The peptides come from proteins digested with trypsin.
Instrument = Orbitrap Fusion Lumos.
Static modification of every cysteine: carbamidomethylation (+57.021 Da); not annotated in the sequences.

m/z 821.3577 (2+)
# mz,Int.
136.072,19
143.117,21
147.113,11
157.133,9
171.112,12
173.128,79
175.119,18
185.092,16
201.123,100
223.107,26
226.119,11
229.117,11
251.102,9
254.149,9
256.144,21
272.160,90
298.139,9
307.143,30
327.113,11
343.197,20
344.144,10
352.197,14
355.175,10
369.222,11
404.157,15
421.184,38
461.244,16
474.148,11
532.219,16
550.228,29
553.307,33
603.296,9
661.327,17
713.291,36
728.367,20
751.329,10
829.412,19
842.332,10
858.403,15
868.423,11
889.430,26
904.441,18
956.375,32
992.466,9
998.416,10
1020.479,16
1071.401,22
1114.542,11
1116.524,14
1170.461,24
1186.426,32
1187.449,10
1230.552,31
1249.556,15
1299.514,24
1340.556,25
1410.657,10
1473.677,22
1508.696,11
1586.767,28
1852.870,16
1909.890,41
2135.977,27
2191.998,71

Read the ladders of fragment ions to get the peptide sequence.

The precursor at m/z 821.3577 with charge 2+ has a neutral mass of 1640.701 Da.

y series, C-terminal residue first, counted from water plus a proton (19.018):
y1 147.113: +128.095 = K
y2 307.143: +160.030 = C(+57.02)
y3 421.184: +114.041 = N
y4 550.228: +129.044 = E
y5 713.291: +163.063 = Y
y6 842.332: +129.041 = E
y7 956.375: +114.043 = N
y8 1071.401: +115.026 = D
y9 1186.426: +115.025 = D
y10 1299.514: +113.088 = L/I
Between the last y ion and the whole peptide (MH+): 342.19 = perhaps R + W (order unknown)

b ladder, starting at 1.007 for a proton, read from the N-terminus:
b2 201.123: +200.116 = perhaps L/I + S, or T + V (order unknown)
b3 272.160: +71.037 = A
b4 343.197: +71.037 = A

Sequence with mass gaps: [200.116]AALDDNEYENCK. Leu and Ile weigh the same, so both are written L.

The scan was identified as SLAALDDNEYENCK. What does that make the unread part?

SL accounts for the 200.116 gap (calc. 200.116).
Total: 1640.699 Da calculated, 1640.701 Da from the precursor.

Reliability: very high, 99%
Assignments: 201.123 is b2, 272.160 is b3, 173.128 is a2, 421.184 is y3, 713.291 is y5, 956.375 is y7, 1186.426 is y9, 307.143 is y2, 550.228 is y4, 1299.514 is y10, 1071.401 is y8, 343.197 is b4, 532.219 is y4-H2O, 404.157 is y3-NH3, 474.148 is internal DDNE, 229.117 is internal LD, 147.113 is y1, 842.332 is y6, 344.144 is internal LDD, 254.149 is b3-H2O